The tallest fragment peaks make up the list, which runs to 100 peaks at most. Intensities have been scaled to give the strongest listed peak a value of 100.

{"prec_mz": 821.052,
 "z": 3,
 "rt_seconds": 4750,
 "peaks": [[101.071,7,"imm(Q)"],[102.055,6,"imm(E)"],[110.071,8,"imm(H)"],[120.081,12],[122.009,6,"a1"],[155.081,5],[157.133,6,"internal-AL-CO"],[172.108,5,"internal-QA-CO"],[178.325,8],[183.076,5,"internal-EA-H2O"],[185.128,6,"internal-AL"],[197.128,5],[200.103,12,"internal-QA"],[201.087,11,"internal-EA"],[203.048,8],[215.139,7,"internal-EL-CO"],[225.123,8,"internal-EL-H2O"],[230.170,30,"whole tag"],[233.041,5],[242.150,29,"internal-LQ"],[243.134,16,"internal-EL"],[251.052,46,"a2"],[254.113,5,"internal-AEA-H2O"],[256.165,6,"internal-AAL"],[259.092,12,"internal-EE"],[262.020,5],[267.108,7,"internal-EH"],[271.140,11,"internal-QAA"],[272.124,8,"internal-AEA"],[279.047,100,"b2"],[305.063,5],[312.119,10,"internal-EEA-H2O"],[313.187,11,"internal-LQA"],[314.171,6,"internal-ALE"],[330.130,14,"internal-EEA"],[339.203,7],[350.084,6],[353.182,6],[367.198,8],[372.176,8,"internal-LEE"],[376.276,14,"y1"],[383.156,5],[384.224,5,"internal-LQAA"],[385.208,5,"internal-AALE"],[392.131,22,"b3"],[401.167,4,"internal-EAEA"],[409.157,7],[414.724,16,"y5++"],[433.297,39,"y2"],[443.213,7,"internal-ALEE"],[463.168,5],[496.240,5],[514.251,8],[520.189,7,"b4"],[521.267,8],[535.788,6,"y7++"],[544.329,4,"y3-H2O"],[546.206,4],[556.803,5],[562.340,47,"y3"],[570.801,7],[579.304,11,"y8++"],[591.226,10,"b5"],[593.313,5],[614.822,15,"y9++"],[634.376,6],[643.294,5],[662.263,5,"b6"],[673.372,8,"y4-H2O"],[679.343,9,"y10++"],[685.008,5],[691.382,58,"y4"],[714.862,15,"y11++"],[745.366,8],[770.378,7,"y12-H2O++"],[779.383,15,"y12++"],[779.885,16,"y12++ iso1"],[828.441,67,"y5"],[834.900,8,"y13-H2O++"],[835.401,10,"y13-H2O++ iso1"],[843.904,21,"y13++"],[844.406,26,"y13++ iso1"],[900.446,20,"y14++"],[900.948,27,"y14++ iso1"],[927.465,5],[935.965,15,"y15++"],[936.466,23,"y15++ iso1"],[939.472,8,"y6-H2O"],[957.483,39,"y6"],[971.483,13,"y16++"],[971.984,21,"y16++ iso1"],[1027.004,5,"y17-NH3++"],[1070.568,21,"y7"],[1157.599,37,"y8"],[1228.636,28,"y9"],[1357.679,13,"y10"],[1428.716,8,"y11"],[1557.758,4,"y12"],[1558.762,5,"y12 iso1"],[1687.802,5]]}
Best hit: C[+45.9877]ELQAALEEAEASLEHEEGK[+229.1629], 0.50; alternatively C[+45.9877]EIQAALEEAEASLEHEEGK[+229.1629], 0.50
Observed mass: 2460.134 Da

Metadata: Organism: Mus musculus. Tissue proteins extracted, trypsin digested, TMT 10-plex labeled and pooled; acetyl-lysine immunoaffinity enrichment, then TiO2 phosphopeptide enrichment of flow-through; 2D nanoLC-MS/MS on Dionex UltiMate 3000 with Orbitrap Fusion Lumos, MS2 quantification. Experimental condition: strain: C57BL/6J; material: quadriceps muscle; extract: TiO2 phosphopeptide enrichment (acetyl-lysine flow-through); sex: female; mixed groups: young, aged, aged + Corylin, pooled reference. Proteolysis: trypsin. Instrument of acquisition: Orbitrap Fusion Lumos.